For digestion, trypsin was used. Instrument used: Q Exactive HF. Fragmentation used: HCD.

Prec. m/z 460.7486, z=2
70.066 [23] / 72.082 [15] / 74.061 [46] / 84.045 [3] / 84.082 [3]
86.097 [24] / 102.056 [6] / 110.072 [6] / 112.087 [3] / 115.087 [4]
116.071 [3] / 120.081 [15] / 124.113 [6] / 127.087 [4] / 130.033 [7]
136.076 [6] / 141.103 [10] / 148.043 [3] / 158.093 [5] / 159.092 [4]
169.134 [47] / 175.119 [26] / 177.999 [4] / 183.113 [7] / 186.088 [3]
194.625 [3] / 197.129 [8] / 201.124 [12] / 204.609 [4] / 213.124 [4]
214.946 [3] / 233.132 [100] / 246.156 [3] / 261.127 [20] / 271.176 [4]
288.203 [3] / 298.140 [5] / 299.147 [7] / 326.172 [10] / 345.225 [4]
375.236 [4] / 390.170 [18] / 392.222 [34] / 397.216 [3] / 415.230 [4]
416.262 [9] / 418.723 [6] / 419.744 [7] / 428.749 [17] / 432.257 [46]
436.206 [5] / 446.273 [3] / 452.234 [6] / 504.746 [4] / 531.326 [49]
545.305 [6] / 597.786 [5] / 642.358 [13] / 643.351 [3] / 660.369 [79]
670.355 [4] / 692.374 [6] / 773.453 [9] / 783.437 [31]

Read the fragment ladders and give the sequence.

The precursor sits at m/z 460.7486 with charge 2+, so the neutral mass is 919.483 Da.

y ladder from the C-terminus, baseline water + proton = 19.018:
y1 175.119: +156.101 = R
y2 288.203: +113.084 = L/I
y3 375.236: +87.033 = S
y4 432.257: +57.021 = G
y5 531.326: +99.069 = V
y6 660.369: +129.043 = E
y7 773.453: +113.084 = L/I
From the last y ion to the whole peptide (MH+): 147.04 = M(+15.99)

b series, N-terminal end first, starting from the mass of a proton (1.007):
b2 261.127: +260.120 = perhaps L/I + M(+15.99), or P + Y (order unknown)
b3 390.170: +129.043 = E

M[+15.9949]IEVGSLR is the matched peptide, and its calculated mass is 919.480 Da. Note that the steps do not separate L from I.

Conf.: very strong
What each peak is:
y1	175.119
y2	288.203
y3	375.236
y4	432.257
y5	531.326
y6	660.369
y7	773.453
b2	261.127
b3	390.170
y1-17	158.093
y2-17	271.176
y4-17	415.230
y6-18	642.358
b2-64	197.129
b3-64	326.172
a2	233.132
parent-64^2	428.749
parent-17^2	452.234
internal SL-18	183.113
internal SL	201.124
imm V	72.082
imm E-18	84.045
imm L/I	86.097
imm E	102.056
imm R-17	112.087